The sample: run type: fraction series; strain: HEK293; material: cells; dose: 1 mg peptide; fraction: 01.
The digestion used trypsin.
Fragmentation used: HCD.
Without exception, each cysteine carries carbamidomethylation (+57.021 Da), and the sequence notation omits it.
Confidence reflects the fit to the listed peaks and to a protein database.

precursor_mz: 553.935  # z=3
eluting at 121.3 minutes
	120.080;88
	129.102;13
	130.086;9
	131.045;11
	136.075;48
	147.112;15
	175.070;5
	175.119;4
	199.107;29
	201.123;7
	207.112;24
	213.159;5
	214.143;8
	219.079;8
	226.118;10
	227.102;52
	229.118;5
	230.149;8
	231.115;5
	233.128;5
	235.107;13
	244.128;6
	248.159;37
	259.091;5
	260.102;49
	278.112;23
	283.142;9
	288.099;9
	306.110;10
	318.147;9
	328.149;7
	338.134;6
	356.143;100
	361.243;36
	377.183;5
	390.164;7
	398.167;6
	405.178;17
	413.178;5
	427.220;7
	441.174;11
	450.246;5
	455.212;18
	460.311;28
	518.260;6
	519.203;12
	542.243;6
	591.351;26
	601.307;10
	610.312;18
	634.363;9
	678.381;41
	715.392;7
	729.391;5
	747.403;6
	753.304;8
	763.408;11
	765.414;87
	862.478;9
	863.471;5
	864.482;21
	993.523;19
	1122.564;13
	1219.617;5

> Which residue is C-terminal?
K = lysine.

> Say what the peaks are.
356.143 = internal PEE; 120.080 = imm. F; 765.414 = y7; 227.102 = internal PE; 260.102 = b2-H2O; 136.075 = imm. Y; 678.381 = y6; 248.159 = y2; 361.243 = y3; 199.107 = internal PE-CO; 460.311 = y4; 591.351 = y5; 278.112 = b2; 864.482 = y8; 993.523 = y9; 455.212 = internal PEEV; 610.312 = y11²⁺; 405.178 = internal VSSM; 147.112 = y1; 129.102 = y1-H2O; 1122.564 = y10; 519.203 = internal YPEE; 441.174 = b3; 131.045 = b1; 306.110 = internal SSM; 601.307 = y11-H2O²⁺; 288.099 = internal SSM-H2O; 318.147 = internal SMV; 130.086 = y1-NH3; 219.079 = internal SM; 230.149 = y2-H2O; 201.123 = internal EV-CO; 390.164 = internal YPE; 542.243 = internal PEEVS; 338.134 = internal PEE-H2O; 747.403 = y7-H2O; 1219.617 = y11; 229.118 = internal EV; 213.159 = internal VL; 259.091 = internal EE; 413.178 = a3; 175.070 = internal SS; 231.115 = internal MV

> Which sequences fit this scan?
(+43.01)-SFYPEEVSSMVLTK
ID confidence: 99%

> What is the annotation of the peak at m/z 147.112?
The annotation at m/z 147.112 is y1, which stands for the last residue (K), charge 1+.

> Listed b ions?
b1, b2 and b3.

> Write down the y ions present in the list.
y1, y2, y3, y4, y5, y6, y7, y8, y9, y10 and y11.